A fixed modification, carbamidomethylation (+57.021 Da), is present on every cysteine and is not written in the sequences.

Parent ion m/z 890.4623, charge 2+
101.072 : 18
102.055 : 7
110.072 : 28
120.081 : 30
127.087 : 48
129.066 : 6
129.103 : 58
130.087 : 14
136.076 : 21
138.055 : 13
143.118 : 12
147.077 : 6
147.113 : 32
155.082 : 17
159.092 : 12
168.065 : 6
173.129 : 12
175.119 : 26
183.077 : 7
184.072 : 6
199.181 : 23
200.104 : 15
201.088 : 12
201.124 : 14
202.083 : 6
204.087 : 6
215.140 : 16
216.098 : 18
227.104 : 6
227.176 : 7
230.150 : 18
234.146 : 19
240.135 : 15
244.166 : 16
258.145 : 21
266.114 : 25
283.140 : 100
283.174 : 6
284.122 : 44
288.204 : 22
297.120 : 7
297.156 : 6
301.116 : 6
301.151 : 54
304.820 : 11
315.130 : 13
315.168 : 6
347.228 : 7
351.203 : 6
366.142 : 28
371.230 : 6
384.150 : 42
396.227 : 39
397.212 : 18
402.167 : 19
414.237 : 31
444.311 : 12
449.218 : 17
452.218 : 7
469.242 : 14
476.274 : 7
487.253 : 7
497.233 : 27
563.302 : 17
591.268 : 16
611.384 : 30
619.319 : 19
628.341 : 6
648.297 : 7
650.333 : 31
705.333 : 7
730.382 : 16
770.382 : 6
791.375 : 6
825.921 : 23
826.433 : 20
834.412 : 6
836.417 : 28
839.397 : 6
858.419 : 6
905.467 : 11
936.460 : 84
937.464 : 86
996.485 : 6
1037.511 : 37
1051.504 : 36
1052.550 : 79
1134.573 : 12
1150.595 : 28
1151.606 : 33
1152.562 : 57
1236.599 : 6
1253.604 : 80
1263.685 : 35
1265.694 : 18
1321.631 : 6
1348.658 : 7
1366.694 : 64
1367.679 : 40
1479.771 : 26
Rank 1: (+43.01)-EKILTTNTWSSELSK
Confidence: 99%
Molecular formula: C77H126N20O28 | Calculated monoisotopic mass: 1778.9050 Da | Matched intensity: 42% | Bonds covered: 13 of 14 | Organism: Homo sapiens | Measured neutral mass: 1778.910 Da
Labelled peaks:
102.055	imm E
129.103	y1-H2O
130.087	y1-NH3
147.113	y1
159.092	imm W
234.146	y2
283.140	b2-H2O
284.122	b2-NH3
301.151	b2
347.228	y3
396.227	b3-H2O
397.212	b3-NH3
414.237	b3
469.242	y8^2
476.274	y4
563.302	y5
650.333	y6
826.433	b7-NH3
836.417	y7
937.464	y8
1051.504	y9
1152.562	y10
1253.604	y11
1348.658	y12-H2O
1366.694	y12
1479.771	y13
Likely also present: EANSIIITPGYGLCAAK (2+, m/z 889.46): b2 201.088, b3 315.130, y4 449.218, y9 936.460, y10 1037.511, y11 1150.595, y12 1263.685

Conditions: Sample species: Homo sapiens. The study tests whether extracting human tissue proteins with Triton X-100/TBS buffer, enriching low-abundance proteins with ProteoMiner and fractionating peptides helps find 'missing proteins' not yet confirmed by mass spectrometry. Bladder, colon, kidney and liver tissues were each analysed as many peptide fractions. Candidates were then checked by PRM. Conditions of this sample: material: liver tissue; method: LC-MS/MS, Q Exactive HF. The protease used was trypsin. Peptides were fragmented with HCD.